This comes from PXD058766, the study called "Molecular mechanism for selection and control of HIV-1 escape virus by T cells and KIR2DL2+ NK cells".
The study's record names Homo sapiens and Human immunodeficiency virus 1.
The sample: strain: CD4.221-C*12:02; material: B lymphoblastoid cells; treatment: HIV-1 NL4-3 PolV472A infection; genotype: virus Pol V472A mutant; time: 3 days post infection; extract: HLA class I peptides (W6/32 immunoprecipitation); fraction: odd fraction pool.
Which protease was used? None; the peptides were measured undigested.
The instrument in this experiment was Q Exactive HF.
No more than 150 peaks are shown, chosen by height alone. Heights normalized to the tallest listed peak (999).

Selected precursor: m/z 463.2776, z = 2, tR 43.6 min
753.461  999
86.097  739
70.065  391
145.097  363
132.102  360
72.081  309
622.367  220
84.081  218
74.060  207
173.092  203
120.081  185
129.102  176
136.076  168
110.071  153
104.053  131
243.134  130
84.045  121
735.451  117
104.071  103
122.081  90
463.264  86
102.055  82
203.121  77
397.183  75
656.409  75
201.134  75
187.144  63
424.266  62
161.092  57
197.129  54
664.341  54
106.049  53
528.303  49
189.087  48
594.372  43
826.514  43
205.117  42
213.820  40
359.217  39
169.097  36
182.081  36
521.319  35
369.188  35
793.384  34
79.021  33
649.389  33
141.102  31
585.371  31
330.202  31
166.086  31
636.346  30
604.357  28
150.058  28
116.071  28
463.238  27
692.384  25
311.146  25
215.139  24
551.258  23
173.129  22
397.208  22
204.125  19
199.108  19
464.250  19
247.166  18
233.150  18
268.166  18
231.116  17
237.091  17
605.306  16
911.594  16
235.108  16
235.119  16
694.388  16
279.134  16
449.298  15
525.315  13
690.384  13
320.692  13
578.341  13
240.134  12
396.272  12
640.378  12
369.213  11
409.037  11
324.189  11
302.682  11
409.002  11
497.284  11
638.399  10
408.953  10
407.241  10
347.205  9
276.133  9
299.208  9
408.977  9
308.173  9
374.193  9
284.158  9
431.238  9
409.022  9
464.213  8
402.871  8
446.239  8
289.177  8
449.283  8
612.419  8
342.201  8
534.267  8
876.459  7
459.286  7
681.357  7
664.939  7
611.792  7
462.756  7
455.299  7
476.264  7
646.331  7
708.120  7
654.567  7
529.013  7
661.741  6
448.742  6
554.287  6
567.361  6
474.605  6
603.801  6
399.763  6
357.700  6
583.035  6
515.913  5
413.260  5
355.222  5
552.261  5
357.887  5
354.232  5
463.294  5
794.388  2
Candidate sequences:
1. TAPARVPTL (very high, 99%)
Mods: none; Formula: C41H72N12O12; Error: +1.5 ppm; Backbone bonds with an ion: 7 of 8; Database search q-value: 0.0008; Protein: DNA (cytosine-5)-methyltransferase 1 (DNMT1, P26358); Location: 5-13; Taxon: Homo sapiens; Neutral mass: 924.541 Da; Stretches of unproven order: T1-A2
Fragment assignments: {"70.065": "immonium P", "72.081": "immonium V", "74.060": "a1", "86.097": "immonium L/I", "132.102": "y1", "141.102": "int AP-CO", "145.097": "a2", "169.097": "int AP", "173.092": "b2", "197.129": "int VP", "199.108": "int PT", "215.139": "y2-H2O", "233.150": "y2", "240.134": "int APA", "330.202": "y3", "347.205": "b7 2+", "424.266": "int PARV", "497.284": "b5", "521.319": "int PARVP", "567.361": "y5-H2O", "578.341": "b6-H2O", "585.371": "y5", "622.367": "int PARVPT", "638.399": "y6-H2O", "656.409": "y6", "735.451": "y7-H2O", "753.461": "y7"}